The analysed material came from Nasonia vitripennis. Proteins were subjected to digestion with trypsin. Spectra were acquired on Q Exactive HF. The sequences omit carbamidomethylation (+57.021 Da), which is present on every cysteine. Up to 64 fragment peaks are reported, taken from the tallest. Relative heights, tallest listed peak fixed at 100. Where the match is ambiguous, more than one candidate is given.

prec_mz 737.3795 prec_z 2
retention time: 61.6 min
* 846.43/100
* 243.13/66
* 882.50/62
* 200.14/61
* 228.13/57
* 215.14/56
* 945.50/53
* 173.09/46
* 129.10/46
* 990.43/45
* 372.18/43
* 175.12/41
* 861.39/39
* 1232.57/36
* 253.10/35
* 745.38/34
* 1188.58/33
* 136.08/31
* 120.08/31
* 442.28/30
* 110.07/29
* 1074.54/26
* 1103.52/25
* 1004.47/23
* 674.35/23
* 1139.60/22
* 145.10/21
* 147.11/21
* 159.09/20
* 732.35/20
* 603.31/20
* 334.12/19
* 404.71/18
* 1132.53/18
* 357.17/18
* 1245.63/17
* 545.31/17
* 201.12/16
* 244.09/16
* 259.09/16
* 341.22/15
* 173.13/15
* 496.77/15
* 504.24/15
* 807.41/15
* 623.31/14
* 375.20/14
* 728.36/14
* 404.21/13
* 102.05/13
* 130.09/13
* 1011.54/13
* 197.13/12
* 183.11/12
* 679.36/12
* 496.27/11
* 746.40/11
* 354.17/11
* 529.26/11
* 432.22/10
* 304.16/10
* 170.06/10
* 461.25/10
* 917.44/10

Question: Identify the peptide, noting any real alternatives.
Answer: TALNEVTAELQER (confident)

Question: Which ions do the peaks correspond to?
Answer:
| m/z | ion |
|---|---|
| 846.43 | y(7) |
| 945.50 | y(8) |
| 173.09 | b(2) |
| 175.12 | y(1) |
| 745.38 | y(6) |
| 1188.58 | y(10) |
| 1074.54 | y(9) |
| 674.35 | y(5) |
| 145.10 | a(2) |
| 357.17 | internal LNE |
| 545.31 | y(4) |
| 102.05 | immonium E |
| 529.26 | b(5) |
| 432.22 | y(3) |
| 304.16 | y(2) |
Apparently also in the isolation window: IEELEEEVEAER/2 at m/z 737.85, with b(2) 243.13, b(3) 372.18, y(3) 375.20, y(5) 603.31, y(6) 732.35, y(7) 861.39, y(8) 990.43, y(9) 1103.52, y(10) 1232.57